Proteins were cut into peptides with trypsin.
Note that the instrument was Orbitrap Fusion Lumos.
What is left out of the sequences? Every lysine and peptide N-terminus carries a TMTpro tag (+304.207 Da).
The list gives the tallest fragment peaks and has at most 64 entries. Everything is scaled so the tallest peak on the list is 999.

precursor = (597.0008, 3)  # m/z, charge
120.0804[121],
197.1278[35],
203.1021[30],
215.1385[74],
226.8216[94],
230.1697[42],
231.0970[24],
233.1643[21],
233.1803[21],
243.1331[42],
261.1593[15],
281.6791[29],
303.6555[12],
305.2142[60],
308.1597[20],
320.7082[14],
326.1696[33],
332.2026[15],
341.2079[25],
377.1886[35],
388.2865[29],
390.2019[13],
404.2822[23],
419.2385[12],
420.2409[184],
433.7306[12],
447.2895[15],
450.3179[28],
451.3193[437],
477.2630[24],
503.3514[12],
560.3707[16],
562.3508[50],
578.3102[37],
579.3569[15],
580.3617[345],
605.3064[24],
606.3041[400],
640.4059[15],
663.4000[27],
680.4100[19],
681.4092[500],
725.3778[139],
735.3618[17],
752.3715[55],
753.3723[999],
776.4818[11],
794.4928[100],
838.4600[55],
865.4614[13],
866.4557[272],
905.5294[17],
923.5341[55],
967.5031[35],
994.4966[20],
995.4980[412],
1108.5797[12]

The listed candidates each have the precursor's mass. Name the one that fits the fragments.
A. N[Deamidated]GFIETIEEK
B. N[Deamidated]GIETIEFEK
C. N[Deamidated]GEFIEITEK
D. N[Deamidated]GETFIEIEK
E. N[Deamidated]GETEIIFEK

(C)

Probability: 0.99
Ion assignments: {"y1 +K": 451.3193, "y2 +E": 580.3617, "y3 +T": 681.4092, "y3++": 341.2079, "y4 +I": 794.4928, "y5 +E": 923.5341, "b1 +N[Deamidated]": 420.2409, "b2 +G": 477.2630, "b3 +E": 606.3041, "b4 +F": 753.3723, "b5 +I": 866.4557, "b6 +E": 995.4980, "b7 +I": 1108.5797, "y2-H2O": 562.3508, "y2-H2O++": 281.6791, "y3-H2O": 663.4000, "y3-H2O++": 332.2026, "y4-H2O": 776.4818, "y5-H2O": 905.5294, "b4-H2O": 735.3618, "a3": 578.3102, "a4": 725.3778, "a5": 838.4600, "a6": 967.5031, "internal IT-H2O": 197.1278, "internal TE-CO": 203.1021, "internal IT": 215.1385, "internal TE": 231.0970, "internal FI-CO": 233.1643, "internal IE": 243.1331, "internal FI": 261.1593, "internal EFI": 390.2019, "imm(F)": 120.0804, "tag ion": 305.2142}